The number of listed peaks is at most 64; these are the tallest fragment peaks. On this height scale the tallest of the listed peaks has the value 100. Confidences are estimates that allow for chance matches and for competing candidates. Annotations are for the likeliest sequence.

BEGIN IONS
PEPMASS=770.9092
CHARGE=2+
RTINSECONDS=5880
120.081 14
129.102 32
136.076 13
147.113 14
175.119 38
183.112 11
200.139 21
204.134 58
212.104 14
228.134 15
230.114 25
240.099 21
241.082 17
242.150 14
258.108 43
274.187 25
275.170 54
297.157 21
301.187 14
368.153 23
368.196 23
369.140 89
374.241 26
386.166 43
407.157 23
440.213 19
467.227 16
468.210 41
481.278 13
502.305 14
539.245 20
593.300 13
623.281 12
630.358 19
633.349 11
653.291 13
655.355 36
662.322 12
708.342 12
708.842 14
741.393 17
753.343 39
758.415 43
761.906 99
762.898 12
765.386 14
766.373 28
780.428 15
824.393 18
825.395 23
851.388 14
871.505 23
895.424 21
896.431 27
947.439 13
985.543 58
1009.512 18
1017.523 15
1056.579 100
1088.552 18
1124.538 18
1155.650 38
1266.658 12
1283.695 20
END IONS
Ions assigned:
y1-18	129.102
y1	147.113
int(QV-28)	200.139
y2	204.134
int(QV)	228.134
a2	230.114
b2-18	240.099
b2-17	241.082
int(IQ)	242.150
b2	258.108
y3	275.170
b3-18	368.153
b3-17	369.140
y4	374.241
b3	386.166
b4-18	467.227
b4-17	468.210
b5-17	539.245
y6	630.358
b6-17	653.291
y7-17	741.393
y7	758.415
p-18^2+	761.906
b7-18	765.386
b7-17	766.373
y8	871.505
y9	985.543
y10	1056.579
y11	1155.650
y12	1283.695
Leading candidate: QEQVANIQQQVAGK (secure)
Modified residues: none; Elemental formula: C64H109N21O23; Mass error: +2.2 ppm; Explained intensity: 63%; Backbone bonds with an ion: 11 of 13; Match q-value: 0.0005; Neutral mass: 1539.804 Da

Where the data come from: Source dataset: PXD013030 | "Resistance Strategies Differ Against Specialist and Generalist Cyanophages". Conditions of this sample: organism: Synechococcus; treatment: cyanophage infection. Proteins were proteolysed with trypsin. Note that the data were acquired on Q Exactive with HCD fragmentation.